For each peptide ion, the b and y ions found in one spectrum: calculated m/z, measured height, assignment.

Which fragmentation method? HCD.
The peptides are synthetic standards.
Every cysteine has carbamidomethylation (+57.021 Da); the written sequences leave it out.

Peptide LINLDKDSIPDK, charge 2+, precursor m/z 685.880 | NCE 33
- (147.113, 22) "y1"
- (227.175, 21) "b2"
- (262.140, 15) "y2"
- (341.218, 25) "b3"
- (359.193, 100) "y3"
- (454.302, 3) "b4"
- (459.232, 3) "y8^2+"
- (472.277, 3) "y4"
- (515.774, 3) "y9^2+"
- (572.796, 29) "y10^2+"
- (629.338, 15) "y11^2+"
- (674.336, 11) "y6"
- (802.430, 10) "y7"
- (812.451, 8) "b7"
- (899.483, 12) "b8"
- (917.457, 21) "y8"
- (1012.567, 10) "b9"
- (1030.542, 11) "y9"
- (1144.584, 28) "y10"
- (1224.647, 1) "b11"
- (1257.668, 2) "y11"

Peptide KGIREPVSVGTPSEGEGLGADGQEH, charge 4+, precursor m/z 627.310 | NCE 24
- (156.077, 23) "y1"
- (413.688, 4) "y8^2+"
- (442.199, 8) "y9^2+"
- (470.199, 8) "y4"
- (498.935, 8) "b15^3+"
- (541.949, 8) "b16^3+"
- (560.957, 15) "b17^3+"
- (562.825, 19) "b11^2+"
- (585.226, 31) "y5"
- (598.651, 8) "b18^3+"
- (617.658, 12) "b19^3+"
- (654.867, 12) "b13^2+"
- (656.263, 19) "y6"
- (713.285, 85) "y7"
- (719.388, 23) "b14^2+"
- (747.899, 15) "b15^2+"
- (812.420, 19) "b16^2+"
- (826.369, 8) "y8"
- (840.931, 100) "b17^2+"
- (883.390, 12) "y9"
- (897.473, 8) "b18^2+"
- (925.984, 8) "b19^2+"

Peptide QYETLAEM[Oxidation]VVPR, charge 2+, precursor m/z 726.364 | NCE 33
- (175.119, 100) "y1"
- (272.172, 66) "y2"
- (292.129, 13) "b2"
- (371.240, 18) "y3"
- (421.172, 8) "b3"
- (470.309, 9) "y4"
- (522.219, 4) "b4"
- (617.344, 8) "y5"
- (746.387, 27) "y6"
- (817.424, 57) "y7"
- (930.508, 21) "y8"
- (1031.555, 18) "y9"
- (1160.598, 28) "y10"

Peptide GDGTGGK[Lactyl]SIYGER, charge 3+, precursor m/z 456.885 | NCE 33
- (173.056, 4) "b2"
- (175.119, 22) "y1"
- (181.095, 1) "y3^2+"
- (230.077, 1) "b3"
- (262.627, 5) "y4^2+"
- (304.162, 4) "y2"
- (361.183, 42) "y3"
- (362.685, 1) "y6^2+"
- (524.246, 100) "y4"
- (637.330, 9) "y5"
- (724.362, 11) "y6"
- (924.479, 1) "y7"
- (981.500, 1) "y8"
- (1038.521, 1) "y9"

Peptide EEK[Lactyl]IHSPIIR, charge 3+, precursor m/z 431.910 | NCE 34
- (175.119, 100) "y1"
- (249.674, 14) "y4^2+"
- (288.203, 30) "y2"
- (361.719, 15) "y6^2+"
- (401.287, 21) "y3"
- (498.340, 64) "y4"
- (518.319, 6) "y8^2+"
- (585.372, 41) "y5"
- (722.431, 27) "y6"
- (835.515, 6) "y7"